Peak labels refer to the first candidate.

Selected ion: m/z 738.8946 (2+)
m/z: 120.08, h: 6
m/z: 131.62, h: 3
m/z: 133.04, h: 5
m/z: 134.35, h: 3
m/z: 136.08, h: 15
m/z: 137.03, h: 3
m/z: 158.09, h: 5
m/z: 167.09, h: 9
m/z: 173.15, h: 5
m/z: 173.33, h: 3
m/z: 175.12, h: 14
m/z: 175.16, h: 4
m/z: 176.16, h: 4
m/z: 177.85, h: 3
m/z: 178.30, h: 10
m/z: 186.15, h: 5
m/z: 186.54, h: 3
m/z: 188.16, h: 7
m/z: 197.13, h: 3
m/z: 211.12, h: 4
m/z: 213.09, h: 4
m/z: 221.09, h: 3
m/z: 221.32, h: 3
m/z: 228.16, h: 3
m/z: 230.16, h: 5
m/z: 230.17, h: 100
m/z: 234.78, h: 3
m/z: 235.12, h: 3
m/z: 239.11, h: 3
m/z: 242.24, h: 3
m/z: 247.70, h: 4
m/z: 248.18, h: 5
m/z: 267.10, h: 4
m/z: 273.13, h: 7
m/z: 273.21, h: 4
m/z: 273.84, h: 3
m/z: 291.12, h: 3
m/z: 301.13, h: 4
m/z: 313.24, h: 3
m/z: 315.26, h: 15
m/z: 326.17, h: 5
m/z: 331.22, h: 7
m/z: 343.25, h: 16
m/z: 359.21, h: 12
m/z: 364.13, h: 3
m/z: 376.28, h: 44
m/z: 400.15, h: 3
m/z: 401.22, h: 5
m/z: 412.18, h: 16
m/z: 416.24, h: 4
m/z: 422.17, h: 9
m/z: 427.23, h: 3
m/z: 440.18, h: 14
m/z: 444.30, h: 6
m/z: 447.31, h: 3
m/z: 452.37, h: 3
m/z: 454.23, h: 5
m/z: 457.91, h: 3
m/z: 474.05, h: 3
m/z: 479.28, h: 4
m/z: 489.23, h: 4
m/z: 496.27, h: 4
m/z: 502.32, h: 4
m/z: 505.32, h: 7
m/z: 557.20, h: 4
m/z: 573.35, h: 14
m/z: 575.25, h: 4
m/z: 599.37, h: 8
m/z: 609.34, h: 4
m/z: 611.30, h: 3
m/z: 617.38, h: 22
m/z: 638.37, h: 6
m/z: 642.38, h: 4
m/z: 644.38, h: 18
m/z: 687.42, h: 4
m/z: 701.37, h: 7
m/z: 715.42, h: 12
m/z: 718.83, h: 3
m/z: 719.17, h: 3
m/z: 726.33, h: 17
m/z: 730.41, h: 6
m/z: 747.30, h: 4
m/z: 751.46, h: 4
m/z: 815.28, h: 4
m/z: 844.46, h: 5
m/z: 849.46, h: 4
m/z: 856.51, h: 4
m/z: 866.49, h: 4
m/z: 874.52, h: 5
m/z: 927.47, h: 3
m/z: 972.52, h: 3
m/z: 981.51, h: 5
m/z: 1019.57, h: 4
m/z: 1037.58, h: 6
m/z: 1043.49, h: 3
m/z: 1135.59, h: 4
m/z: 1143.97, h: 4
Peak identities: intact tag = 230.17, y1 = 376.28, b4 = 726.33, b1 = 359.21, a1 = 331.22, immonium F = 120.08, y3 = 638.37, y6 = 981.51, b2 = 496.27, y4 = 751.46, y5-NH3 = 849.46, y5 = 866.49, b3 = 611.30
Best candidate: [+229.1629]-EHDDIFDK[+229.1629]
Certainty: near certain
Modifications: a TMT 6/10/11-plex tag on the N-terminus and a TMT 6/10/11-plex tag on K8
Calculated mass: 1475.7662 Da
Precursor mass error: +5.7 ppm
Explained intensity: 31%
Backbone bonds with an ion: 6 of 7
Neutral mass: 1475.775 Da
Residues whose order the peaks leave open: F6-D7

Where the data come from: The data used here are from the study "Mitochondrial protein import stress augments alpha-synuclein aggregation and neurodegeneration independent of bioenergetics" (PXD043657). The sample analysed here came from Mus musculus. Sample details: material: spinal cord, Triton X-100 insoluble fraction; extract: 0.5% Triton X-100 insoluble fraction. Digest: trypsin. Source instrument: Orbitrap Fusion Lumos.